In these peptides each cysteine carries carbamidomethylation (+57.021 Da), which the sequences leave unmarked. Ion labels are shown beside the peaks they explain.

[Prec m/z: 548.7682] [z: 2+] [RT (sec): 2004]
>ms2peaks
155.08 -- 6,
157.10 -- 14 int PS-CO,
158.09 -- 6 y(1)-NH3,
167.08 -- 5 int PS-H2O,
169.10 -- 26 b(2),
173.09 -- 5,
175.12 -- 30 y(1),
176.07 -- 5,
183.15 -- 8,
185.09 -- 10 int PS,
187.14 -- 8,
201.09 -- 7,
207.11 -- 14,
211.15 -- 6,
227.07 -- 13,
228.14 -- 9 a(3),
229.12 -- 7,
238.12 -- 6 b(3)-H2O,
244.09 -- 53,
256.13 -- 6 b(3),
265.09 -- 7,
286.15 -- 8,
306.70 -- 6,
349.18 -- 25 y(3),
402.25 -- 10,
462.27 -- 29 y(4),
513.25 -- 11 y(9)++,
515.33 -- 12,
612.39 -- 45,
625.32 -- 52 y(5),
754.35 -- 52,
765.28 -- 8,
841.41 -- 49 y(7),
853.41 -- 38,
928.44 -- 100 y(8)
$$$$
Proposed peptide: APSSEYISSR
Estimated probability: 0.99
Modifications: none
Share of listed intensity explained: 54%
Backbone bonds with an ion: 7 of 9
Neutral mass: 1095.522 Da
Order taken from the database: S4-E5

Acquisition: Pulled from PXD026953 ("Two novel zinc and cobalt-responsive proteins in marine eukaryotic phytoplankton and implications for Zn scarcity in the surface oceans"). The enzyme used for digestion was trypsin. Tandem mass spectra were obtained on Q Exactive.